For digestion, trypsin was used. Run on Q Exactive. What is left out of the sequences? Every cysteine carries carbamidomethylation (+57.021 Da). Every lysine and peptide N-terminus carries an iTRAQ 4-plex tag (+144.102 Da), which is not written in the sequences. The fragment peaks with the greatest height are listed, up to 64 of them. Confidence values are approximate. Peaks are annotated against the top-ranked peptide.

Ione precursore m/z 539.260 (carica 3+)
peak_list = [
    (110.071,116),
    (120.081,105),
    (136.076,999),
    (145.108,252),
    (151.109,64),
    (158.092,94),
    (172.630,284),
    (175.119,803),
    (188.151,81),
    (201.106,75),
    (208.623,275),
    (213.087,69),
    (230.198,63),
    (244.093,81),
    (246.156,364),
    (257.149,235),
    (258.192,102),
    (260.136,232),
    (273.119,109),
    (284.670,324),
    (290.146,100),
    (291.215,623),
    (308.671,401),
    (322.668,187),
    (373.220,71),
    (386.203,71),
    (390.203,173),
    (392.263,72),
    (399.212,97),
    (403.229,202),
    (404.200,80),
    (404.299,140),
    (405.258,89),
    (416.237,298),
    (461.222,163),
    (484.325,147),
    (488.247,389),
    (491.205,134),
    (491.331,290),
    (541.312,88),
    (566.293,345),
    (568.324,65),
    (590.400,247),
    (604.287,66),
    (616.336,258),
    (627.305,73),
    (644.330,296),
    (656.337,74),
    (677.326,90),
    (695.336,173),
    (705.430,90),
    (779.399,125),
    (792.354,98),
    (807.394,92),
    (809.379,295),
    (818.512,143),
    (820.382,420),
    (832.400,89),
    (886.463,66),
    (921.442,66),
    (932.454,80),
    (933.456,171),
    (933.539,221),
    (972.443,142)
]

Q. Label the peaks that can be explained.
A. 175.12: y1; 290.15: y2; 403.23: y3; 566.29: y4; 695.34: y5; 809.38: y6; 972.44: y7; 151.11: b1++; 416.24: b2; 208.62: b2++; 257.15: b3++; 644.33: b4; 322.67: b4++; 807.39: b5; 404.20: b5++; 921.44: b6; 461.22: b6++; 158.09: y1-NH3; 273.12: y2-NH3; 386.20: y3-NH3; 677.33: y5-H2O; 792.35: y6-NH3; 399.21: b2-NH3; 627.31: b4-NH3; 616.34: a4; 779.40: a5; 213.09: DP internal; 244.09: NE internal; 136.08: immonium Y; 145.11: intact tag

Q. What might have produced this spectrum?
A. RDPMYNEYLDR
Estimated confidence: confident

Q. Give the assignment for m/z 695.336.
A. Peak at m/z 695.336, assigned y5: the last 5 residues (EYLDR), charge 1+.

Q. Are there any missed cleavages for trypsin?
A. 1, located after R1.

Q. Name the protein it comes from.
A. Golgi to ER traffic protein 4 homolog (Get4, Q9D1H7), residues 268 to 278.

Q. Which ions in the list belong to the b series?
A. b1, b2, b3, b4, b5 and b6.